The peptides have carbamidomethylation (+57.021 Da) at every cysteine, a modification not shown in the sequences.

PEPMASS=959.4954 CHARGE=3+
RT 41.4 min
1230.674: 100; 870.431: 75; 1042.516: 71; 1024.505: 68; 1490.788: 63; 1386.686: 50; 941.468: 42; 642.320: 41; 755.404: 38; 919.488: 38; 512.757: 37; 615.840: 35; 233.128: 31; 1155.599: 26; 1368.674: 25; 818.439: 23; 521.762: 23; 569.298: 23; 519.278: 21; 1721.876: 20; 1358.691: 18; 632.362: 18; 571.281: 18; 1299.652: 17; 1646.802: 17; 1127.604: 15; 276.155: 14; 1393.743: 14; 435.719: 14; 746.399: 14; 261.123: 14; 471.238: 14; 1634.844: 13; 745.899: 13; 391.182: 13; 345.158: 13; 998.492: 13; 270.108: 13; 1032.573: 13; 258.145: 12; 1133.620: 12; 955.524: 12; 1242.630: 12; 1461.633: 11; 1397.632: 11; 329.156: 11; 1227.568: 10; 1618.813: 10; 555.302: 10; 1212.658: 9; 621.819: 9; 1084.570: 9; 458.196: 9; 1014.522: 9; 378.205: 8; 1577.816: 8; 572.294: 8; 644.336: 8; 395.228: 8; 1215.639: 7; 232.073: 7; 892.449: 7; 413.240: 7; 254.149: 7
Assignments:
276.16 → y2 +EK
391.18 → y3 +D
519.28 → y4 +K
632.36 → y5 +L
818.44 → y6 +W
919.49 → y7 +T
1032.57 → y8 +I
1133.62 → y9 +T
1230.67 → y10 +P
615.84 → y10^2
1393.74 → y11 +Y
1490.79 → y12 +P
745.90 → y12^2
1577.82 → y13 +S
1634.84 → y14 +G
1721.88 → y15 +S
329.16 → b3 +RGD
458.20 → b4 +E
571.28 → b5 +I
642.32 → b6 +A
755.40 → b7 +L
378.21 → b7^2
870.43 → b8 +D
435.72 → b8^2
941.47 → b9 +A
471.24 → b9^2
1042.52 → b10 +T
521.76 → b10^2
1155.60 → b11 +I
1242.63 → b12 +S
621.82 → b12^2
1299.65 → b13 +G
1386.69 → b14 +S
1646.80 → b16 +PY
258.15 → y2-H2O
1212.66 → y10-H2O
1024.51 → b10-H2O
512.76 → b10-H2O^2
569.30 → b11-H2O^2
1368.67 → b14-H2O
1014.52 → a10
1127.60 → a11
1358.69 → a14
1618.81 → a16
233.13 → int(PY-CO)
261.12 → int(PY)
413.24 → int(IALD)
746.40 → y12^2 13C
Candidate peptides:
  RGDEIALDATISGSPYPTITWLKDEK (confident, 99%)
Formula: C128H202N32O43; Monoisotopic mass: 2875.4604 Da; Mass error: +1.4 ppm; Matched intensity: 89%; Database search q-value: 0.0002; Observed mass: 2875.464 Da; Residues the ladder does not order: R1-D3, E25-K26

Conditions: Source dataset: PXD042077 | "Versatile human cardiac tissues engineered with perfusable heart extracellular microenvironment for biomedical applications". Material from Sus scrofa domesticus was analysed. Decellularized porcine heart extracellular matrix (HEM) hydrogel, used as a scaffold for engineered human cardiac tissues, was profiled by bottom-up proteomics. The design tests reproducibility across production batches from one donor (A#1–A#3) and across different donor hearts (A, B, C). The digesting enzyme was trypsin. The instrument was Q Exactive HF, and the fragmentation method was HCD.